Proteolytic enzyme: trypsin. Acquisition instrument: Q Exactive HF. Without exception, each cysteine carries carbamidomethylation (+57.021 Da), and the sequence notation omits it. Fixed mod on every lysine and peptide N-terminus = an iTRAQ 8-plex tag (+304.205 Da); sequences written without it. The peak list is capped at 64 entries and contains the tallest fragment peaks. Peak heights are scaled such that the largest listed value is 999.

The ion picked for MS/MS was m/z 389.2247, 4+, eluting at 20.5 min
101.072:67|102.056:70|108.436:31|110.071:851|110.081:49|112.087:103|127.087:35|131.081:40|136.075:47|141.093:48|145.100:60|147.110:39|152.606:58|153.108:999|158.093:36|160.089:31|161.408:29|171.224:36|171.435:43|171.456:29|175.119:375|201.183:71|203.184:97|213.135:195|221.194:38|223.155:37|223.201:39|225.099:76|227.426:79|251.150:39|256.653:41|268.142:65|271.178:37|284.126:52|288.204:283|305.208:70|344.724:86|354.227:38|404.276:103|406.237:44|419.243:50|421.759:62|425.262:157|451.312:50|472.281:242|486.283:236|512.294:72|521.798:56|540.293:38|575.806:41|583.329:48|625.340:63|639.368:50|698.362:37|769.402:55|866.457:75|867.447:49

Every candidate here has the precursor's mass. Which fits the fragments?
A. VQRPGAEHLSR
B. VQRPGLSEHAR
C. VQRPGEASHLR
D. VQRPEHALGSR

Answer: C
b and y ions that find a matching peak: 11 for A, 7 for B, 16 for C and 7 for D.

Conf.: 0.99
Peaks accounted for:
mz,ion
175.119,y1
288.204,y2
425.262,y3
213.135,y3(2+)
512.294,y4
256.653,y4(2+)
171.435,y4(3+)
583.329,y5
769.402,y7
866.457,y8
575.806,y10(2+)
404.276,b1
344.724,b3(2+)
421.759,b5(2+)
486.283,b6(2+)
521.798,b7(2+)
158.093,y1-NH3
271.178,y2-NH3
625.340,b9-NH3(2+)
223.155,internal-HL-CO
225.099,internal-SH
251.150,internal-HL
284.126,internal-PGE
101.072,immonium Q
102.056,immonium E
110.071,immonium H
112.087,immonium R-NH3